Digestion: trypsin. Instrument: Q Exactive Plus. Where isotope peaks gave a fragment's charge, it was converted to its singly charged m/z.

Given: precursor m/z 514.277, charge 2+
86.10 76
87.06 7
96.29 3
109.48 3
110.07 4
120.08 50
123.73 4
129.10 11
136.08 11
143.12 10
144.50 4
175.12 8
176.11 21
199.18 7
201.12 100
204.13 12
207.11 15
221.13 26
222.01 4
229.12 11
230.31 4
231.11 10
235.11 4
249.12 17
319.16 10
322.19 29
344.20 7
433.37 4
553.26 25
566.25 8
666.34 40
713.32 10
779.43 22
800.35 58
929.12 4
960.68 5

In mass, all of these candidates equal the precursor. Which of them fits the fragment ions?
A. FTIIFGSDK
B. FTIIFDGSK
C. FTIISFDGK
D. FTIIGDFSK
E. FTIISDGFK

Pick C, FTIISFDGK.

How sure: secure, 99%
Interpreted peaks:
204.13: y2 +GK
319.16: y3 +D
553.26: y5 +SF
666.34: y6 +I
779.43: y7 +I
249.12: b2 +FT
129.10: y1-H2O
231.11: b2-H2O
344.20: b3-H2O
221.13: a2
201.12: int IS
207.11: int SF-CO
235.11: int SF
86.10: immonium L/I
120.08: immonium F